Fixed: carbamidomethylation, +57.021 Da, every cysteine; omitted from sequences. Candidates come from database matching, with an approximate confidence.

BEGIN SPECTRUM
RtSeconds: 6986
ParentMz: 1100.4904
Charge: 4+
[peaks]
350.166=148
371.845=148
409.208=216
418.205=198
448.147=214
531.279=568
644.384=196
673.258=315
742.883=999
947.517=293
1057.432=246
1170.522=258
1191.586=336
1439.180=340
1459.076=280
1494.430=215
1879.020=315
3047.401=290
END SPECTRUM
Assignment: MDNSPQPTFDGCATCSENFMERPELPPVDETTTLLNER
Est. probability: 0.60
Alternative assignments: none
Measured neutral mass: 4397.932 Da
Assigned peaks: internal-PPVD at 409.21, y(3) at 418.21, b(4) at 448.15, y(4) at 531.28, y(5) at 644.38, b(6) at 673.26, y(13)²⁺ at 742.88, y(8) at 947.52, y(10) at 1191.59, y(24)²⁺ at 1439.18

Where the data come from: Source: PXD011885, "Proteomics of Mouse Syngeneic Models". This sample is of Mus musculus origin. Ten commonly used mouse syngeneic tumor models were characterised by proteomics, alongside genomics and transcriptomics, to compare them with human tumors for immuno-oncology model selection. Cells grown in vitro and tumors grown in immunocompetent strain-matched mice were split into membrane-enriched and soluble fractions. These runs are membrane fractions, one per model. Sample details: strain: 4T1; tumor type: breast cancer; extract: membrane-enriched fraction. The digesting enzyme was trypsin. The instrument was Q Exactive, and the fragmentation method was HCD.